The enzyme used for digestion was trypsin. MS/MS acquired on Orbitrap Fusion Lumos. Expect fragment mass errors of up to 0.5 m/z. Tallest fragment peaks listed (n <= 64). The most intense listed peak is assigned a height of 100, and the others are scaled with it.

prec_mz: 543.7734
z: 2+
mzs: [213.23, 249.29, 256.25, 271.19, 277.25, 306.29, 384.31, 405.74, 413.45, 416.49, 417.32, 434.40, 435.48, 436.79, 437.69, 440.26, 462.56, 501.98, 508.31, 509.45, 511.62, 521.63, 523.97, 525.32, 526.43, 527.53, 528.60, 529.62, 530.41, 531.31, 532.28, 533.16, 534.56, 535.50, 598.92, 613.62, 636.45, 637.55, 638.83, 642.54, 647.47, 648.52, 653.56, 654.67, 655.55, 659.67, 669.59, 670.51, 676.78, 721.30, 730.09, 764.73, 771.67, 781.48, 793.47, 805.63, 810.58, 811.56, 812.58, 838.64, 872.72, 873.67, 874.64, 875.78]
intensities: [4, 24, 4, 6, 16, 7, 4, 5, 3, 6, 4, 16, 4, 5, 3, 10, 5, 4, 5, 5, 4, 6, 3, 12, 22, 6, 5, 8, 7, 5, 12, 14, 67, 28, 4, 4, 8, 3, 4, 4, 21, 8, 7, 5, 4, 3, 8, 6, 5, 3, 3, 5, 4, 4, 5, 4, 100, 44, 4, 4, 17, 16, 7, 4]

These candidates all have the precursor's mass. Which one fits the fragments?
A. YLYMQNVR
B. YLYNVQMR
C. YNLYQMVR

It's B: YLYNVQMR. The b and y ion matches total 6 for A, 11 for B and 2 for C.

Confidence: near certain, 99%
Fragment assignments:
  306.29 y2 +MR
  434.40 y3 +Q
  533.16 y4 +V
  647.47 y5 +N
  810.58 y6 +Y
  277.25 b2 +YL
  440.26 b3 +Y
  653.56 b5 +NV
  781.48 b6 +Q
  793.47 y6-NH3
  636.45 b5-NH3
  249.29 a2
  526.43 a4
  534.56 p-H2O++
  435.48 y3 iso1
  637.55 b5-NH3 iso1
  648.52 y5 iso1
  811.56 y6 iso1